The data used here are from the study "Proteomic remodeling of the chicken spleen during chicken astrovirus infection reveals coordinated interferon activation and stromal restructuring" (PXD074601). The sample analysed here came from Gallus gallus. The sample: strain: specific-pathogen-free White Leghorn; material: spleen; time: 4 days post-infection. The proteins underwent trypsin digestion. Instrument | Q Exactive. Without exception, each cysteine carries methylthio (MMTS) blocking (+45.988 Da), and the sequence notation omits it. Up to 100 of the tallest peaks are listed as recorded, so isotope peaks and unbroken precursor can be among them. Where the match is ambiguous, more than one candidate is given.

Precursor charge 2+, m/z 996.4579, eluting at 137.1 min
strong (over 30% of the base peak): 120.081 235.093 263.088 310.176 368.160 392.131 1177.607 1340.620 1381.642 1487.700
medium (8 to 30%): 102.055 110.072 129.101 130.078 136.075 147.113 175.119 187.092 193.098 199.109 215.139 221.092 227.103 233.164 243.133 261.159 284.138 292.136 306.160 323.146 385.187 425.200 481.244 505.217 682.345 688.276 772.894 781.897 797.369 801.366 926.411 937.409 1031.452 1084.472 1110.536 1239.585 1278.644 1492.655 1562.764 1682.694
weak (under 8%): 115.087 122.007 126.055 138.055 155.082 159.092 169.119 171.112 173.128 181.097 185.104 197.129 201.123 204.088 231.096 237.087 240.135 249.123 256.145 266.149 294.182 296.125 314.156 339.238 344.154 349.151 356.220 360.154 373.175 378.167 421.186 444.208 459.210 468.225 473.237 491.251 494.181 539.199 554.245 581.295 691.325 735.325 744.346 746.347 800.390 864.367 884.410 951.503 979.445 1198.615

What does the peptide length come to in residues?
It contains 16 residues.

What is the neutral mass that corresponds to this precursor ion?
It comes to 1990.901 Da, via (m/z − 1.00728) × 2.

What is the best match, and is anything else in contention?
CLELFTELAEDKEN(deam)YK (99%)

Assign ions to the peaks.
102.055 imm. E, 120.081 imm. F, 122.007 a1+, 129.101 y1-H2O+, 136.075 imm. Y, 147.113 y1+, 215.139 internal-LE-CO, 231.096 internal-TE, 233.164 internal-LF-CO, 235.093 a2+, 243.133 internal-LE, 249.123 internal-FT, 261.159 internal-LF, 263.088 b2+, 310.176 y2+, 356.220 internal-LEL, 360.154 internal-FTE-H2O, 373.175 internal-EDK, 378.167 internal-FTE, 392.131 b3+, 425.200 y3+, 444.208 internal-AEDK, 491.251 internal-ELFT, 505.217 b4+, 554.245 y4+, 682.345 y5+, 735.325 b6-H2O+, 744.346 y12++, 797.369 y6+, 864.367 b7-H2O+, 926.411 y7+, 979.445 y8-H2O+, 1110.536 y9+, 1239.585 y10+, 1340.620 y11+, 1487.700 y12+

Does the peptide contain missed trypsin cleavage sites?
It contains 1, located after K12.

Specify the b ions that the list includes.
b2, b3 and b4.

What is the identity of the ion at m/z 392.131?
For m/z 392.131, the assignment is b3+: the first 3 residues (CLE), charge 1+.